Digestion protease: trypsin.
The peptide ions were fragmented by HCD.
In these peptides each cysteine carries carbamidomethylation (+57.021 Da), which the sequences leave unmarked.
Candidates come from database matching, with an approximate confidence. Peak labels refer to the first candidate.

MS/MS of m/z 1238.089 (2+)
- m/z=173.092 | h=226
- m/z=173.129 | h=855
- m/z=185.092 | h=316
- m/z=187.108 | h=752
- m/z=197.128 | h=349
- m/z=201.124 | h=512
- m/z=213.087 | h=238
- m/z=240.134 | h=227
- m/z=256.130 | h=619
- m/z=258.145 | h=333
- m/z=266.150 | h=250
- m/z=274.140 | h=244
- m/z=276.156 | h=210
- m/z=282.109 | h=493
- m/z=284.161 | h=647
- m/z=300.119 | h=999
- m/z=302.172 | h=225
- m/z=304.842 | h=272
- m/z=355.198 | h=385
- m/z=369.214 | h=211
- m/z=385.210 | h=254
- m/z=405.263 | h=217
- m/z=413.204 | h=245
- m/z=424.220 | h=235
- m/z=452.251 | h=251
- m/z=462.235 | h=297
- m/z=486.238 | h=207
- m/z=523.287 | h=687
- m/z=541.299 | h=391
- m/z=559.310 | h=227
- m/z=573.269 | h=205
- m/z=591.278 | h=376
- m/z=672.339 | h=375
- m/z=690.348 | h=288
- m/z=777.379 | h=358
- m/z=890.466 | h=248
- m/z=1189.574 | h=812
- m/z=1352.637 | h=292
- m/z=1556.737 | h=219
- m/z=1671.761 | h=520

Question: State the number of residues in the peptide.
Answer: Its length is 21 residues.

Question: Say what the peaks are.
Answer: {"187.108": "b2", "258.145": "y2-H2O", "276.156": "y2", "282.109": "internal-PSD-H2O", "284.161": "internal-SLT-H2O", "300.119": "internal-PSD", "302.172": "internal-SLT", "413.204": "internal-PSDI", "462.235": "y3", "573.269": "y4-H2O", "591.278": "y4", "672.339": "y5-H2O", "690.348": "y5", "777.379": "y6", "890.466": "y7", "1189.574": "y10", "1352.637": "y11", "1556.737": "y13"}

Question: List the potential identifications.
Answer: VSLTCMINGFYPSDISVEWEK, probability 99%

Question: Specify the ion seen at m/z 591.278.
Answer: Identity of m/z 591.278: y4 - the last 4 residues (EWEK), charge 1+.

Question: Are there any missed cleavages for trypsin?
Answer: Missed sites: 0.

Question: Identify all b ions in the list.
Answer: b2.

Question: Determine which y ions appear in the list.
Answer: y2, y3, y4, y5, y6, y7, y10, y11 and y13.